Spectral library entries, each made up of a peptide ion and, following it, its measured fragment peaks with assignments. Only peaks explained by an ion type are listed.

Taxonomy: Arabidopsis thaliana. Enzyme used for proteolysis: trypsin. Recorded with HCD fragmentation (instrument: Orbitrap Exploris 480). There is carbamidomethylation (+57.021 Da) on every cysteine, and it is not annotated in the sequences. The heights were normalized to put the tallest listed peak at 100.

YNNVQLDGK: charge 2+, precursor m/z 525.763
129.101 19 y1-H2O+
130.085 5 y1-NH3+
136.074 100 Imm-Y
147.111 9 y1+
186.121 11 y2-H2O+
204.132 19 y2+
261.082 11 b2-NH3+
278.110 24 b2+
319.156 17 y3+
375.124 6 b3-NH3+
432.245 11 y4+
542.280 9 y5-H2O+
543.269 8 y5-NH3+
560.293 15 y5+
659.360 7 y6+
773.403 14 y7+
887.442 10 y8+
Reliability: 99%

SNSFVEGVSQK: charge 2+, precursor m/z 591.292
120.079 28 Imm-F
129.101 30 y1-H2O+
147.111 22 y1+
185.054 25 b2-NH3+
202.080 94 b2+
216.094 14 int. SQ
258.137 16 y2-NH3+
271.099 44 b3-H2O+
275.168 14 y2+
289.109 39 b3+
362.199 81 y3+
419.151 12 b4-NH3+
461.267 20 y4+
518.284 69 y5+
629.312 16 y6-H2O+
647.327 75 y6+
746.391 100 y7+
893.465 36 y8+
980.495 55 y9+
Reliability: 99%